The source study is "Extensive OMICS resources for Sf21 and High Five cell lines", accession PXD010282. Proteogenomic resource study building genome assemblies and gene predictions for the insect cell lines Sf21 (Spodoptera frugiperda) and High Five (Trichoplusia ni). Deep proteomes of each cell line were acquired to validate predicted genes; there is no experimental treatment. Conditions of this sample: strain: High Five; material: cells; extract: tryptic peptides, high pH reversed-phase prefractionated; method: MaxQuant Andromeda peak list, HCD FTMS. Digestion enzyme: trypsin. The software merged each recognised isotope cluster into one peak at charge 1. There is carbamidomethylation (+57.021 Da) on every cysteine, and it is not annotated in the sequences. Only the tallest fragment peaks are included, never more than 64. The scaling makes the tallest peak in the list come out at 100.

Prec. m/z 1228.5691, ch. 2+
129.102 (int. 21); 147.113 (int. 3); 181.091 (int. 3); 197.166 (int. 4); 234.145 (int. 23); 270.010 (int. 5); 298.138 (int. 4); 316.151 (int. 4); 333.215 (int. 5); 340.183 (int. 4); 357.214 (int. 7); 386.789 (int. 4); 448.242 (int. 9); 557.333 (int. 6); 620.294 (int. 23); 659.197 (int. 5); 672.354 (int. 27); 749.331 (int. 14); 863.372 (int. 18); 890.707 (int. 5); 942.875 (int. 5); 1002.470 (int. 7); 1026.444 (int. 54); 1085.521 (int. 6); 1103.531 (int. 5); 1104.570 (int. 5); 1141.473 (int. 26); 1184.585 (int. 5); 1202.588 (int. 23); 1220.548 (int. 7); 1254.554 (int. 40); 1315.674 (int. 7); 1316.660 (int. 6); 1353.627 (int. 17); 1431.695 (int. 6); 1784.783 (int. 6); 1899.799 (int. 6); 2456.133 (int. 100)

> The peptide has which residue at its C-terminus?
Lysine, written K.

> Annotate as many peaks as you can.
{"147.113": "y_1 +K", "234.145": "y_2 +S", "333.215": "y_3 +V", "448.242": "y_4 +D", "620.294": "y_6 +GD", "749.331": "y_7 +E", "863.372": "y_8 +N", "1026.444": "y_9 +Y", "1141.473": "y_10 +D", "1254.554": "y_11 +L", "1353.627": "y_12 +V", "1784.783": "y_16", "1899.799": "y_17 +D", "357.214": "b_3 +KLD", "557.333": "b_5 +SI", "672.354": "b_6 +D", "1002.470": "b_9 +SEN", "1103.531": "b_10 +T", "1202.588": "b_11 +V", "1315.674": "b_12 +L", "129.102": "y_1-H2O", "340.183": "b_3-NH3", "1085.521": "b_10-H2O", "1184.585": "b_11-H2O", "2456.133": "prec", "298.138": "internal LDS-H2O", "316.151": "internal LDS"}

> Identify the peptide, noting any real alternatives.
{"KLDSIDSENTVLDYNEGDDVSK": 0.99}

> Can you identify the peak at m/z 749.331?
For m/z 749.331, the assignment is y_7: the last 7 residues (EGDDVSK), charge 1+.